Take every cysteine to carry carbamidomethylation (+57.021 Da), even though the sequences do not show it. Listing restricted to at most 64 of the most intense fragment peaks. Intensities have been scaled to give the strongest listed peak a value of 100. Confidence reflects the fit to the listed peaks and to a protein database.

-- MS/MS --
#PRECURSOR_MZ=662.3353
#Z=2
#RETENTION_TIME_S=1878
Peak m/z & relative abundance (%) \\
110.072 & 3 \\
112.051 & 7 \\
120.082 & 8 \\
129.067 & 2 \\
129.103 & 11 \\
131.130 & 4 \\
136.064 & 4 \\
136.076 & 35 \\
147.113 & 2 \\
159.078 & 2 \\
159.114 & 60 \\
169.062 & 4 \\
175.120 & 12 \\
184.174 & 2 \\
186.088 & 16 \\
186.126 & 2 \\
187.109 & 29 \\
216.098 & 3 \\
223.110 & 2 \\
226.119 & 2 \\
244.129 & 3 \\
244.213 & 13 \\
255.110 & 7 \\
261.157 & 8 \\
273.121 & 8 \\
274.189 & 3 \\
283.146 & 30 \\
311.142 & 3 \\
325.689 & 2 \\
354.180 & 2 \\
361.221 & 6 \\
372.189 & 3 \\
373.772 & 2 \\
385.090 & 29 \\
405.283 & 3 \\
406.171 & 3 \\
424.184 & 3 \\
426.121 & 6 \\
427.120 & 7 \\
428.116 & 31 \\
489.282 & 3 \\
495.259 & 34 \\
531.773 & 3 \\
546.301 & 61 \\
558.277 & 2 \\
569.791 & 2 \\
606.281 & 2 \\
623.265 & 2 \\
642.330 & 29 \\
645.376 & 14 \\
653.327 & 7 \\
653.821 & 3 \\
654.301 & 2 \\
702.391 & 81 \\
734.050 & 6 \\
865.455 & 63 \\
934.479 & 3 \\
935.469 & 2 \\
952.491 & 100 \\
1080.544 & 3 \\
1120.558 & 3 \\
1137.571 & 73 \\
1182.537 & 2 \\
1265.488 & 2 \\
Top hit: SVGQSYGVGQSVR
Match probability: 0.99
Next best: none
Mods: none
Chemical formula: C55H90N18O20
Precursor error: -1.4 ppm
Matched intensity: 69%
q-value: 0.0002
From protein: Activity-dependent neuroprotector homeobox protein (Adnp, Q9Z103)
Protein positions: 336-348
Protein's organism: Mus musculus
Measured neutral mass: 1322.656 Da
Residues whose order the peaks leave open: S1-V2
Identified fragments:
y1 175.120
y2 274.189
y3 361.221
y4 489.282
y5 546.301
y6 645.376
y7 702.391
y8 865.455
y9 952.491
y10 1080.544
y11 1137.571
b2 187.109
b3 244.129
b4 372.189
y9-H2O 934.479
y9-NH3 935.469
y10-H2O++ 531.773
y11-NH3 1120.558
b3-H2O 226.119
b4-H2O 354.180
a2 159.114
p-H2O++ 653.327
p-NH3++ 653.821
int GQ 186.088
int QS 216.098
int GQS-H2O 255.110
int GQS 273.121
imm(Y) 136.076

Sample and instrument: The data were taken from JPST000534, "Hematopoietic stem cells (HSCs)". The biological material was derived from Mus musculus. Sample conditions: material: hematopoietic stem cells. Digest: trypsin. Data were collected on Orbitrap Fusion Lumos.